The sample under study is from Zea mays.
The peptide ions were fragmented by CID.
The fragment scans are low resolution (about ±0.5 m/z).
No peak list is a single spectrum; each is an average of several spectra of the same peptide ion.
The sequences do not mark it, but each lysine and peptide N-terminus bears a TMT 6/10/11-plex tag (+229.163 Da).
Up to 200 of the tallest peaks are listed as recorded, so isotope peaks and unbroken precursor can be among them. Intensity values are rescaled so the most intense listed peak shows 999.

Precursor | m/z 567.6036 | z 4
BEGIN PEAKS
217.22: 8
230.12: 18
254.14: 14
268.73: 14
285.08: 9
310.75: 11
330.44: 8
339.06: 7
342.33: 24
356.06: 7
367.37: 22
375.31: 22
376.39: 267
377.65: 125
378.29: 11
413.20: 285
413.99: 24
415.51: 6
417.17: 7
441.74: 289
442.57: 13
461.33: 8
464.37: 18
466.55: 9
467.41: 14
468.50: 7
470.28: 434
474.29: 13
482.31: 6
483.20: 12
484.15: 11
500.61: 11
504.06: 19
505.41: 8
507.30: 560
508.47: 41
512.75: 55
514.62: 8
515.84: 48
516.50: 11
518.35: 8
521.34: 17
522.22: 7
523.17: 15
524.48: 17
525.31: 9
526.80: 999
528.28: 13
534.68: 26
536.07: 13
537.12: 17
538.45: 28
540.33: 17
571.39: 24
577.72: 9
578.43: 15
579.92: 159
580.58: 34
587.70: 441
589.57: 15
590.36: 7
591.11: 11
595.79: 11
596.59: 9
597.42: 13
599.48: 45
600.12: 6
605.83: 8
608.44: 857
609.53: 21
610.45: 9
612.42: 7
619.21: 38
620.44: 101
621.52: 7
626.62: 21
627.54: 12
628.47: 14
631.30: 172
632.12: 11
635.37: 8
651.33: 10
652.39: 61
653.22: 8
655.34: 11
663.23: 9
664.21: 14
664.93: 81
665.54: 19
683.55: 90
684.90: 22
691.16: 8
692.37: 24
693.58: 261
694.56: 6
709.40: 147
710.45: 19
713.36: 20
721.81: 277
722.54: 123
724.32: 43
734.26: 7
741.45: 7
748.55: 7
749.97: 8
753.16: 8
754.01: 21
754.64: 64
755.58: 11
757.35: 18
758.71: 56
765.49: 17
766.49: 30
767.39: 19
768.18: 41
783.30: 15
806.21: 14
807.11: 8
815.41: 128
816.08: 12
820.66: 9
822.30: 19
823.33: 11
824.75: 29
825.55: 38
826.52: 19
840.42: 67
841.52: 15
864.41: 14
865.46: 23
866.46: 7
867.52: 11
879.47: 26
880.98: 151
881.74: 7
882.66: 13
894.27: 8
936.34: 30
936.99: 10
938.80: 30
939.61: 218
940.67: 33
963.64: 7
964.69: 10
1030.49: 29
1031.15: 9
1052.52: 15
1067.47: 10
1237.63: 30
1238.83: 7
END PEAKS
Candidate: VAILGAAGGIGQPLSLLMK (99%)
Calculated mass: 2266.3852 Da
Cleavages seen: 13 of 18
Order not shown by the fragments: V1-L4, P13-S15
Labelled peaks: 367.37 y4++ | 376.39 y1 | 441.74 b8++ | 470.28 b9++ | 507.30 y2 | 508.47 y2 M+1 | 515.84 y7++ | 526.80 b10++ | 579.92 y8++ | 599.48 y9-H2O++ | 608.44 y9++ | 620.44 y3 | 621.52 y3 M+1 | 626.62 b4 | 664.93 y10++ | 683.55 b5 | 693.58 y11++ | 721.81 y12++ | 754.64 b6 | 755.58 b6 M+1 | 768.18 b15++ | 815.41 b16-H2O++ | 824.75 b16++ | 825.55 b7 | 826.52 b7 M+1 | 880.98 b17++ | 939.61 b9 | 940.67 b9 M+1